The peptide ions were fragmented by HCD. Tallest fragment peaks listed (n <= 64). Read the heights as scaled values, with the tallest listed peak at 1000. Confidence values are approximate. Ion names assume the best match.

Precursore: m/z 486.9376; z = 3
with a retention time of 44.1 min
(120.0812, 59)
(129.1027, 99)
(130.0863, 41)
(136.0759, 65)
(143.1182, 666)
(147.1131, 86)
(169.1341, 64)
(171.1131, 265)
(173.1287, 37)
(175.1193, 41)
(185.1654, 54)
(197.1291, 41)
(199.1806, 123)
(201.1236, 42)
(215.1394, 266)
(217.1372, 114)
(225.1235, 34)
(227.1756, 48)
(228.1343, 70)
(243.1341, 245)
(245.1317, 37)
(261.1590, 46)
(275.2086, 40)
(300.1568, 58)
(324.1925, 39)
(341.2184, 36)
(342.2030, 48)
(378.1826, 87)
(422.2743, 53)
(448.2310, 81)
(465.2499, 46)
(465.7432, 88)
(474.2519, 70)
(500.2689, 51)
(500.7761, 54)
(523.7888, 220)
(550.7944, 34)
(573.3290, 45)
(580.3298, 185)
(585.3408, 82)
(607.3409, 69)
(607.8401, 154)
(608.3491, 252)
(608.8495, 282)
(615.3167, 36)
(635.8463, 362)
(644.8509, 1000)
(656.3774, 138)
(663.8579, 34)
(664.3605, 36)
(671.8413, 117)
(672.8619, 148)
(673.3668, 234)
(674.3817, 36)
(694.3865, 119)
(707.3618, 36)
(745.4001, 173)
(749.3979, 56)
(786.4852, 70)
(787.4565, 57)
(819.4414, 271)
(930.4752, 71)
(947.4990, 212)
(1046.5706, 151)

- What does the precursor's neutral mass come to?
  Take the m/z, subtract 1.00728, multiply what remains by 3, and you get 1457.791 Da.

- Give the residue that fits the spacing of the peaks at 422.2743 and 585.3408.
  The gap equals 163.0665 and corresponds to tyrosine (Y), which has a residue mass of 163.0633.

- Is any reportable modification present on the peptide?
  No reportable modification.

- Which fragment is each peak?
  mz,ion
147.1131,y1
275.2086,y2
422.2743,y3
585.3408,y4
656.3774,y5
819.4414,y6
947.4990,y7
474.2519,y7++
1046.5706,y8
523.7888,y8++
580.3298,y9++
644.8509,y10++
694.3865,y11++
171.1131,b2
300.1568,b3
129.1027,y1-H2O
130.0863,y1-NH3
930.4752,y7-NH3
465.7432,y7-NH3++
635.8463,y10-H2O++
143.1182,a2
215.1394,int(EL-CO)
225.1235,int(EL-H2O)
228.1343,int(VQ)
243.1341,int(EL)
324.1925,int(VEL-H2O)
341.2184,int(LVQ)
342.2030,int(VEL)
120.0812,immonium F
136.0759,immonium Y

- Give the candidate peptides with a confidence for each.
  * AVELVQYAYFKK (0.99)

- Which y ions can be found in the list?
  y1, y2, y3, y4, y5, y6, y7, y8, y9, y10 and y11.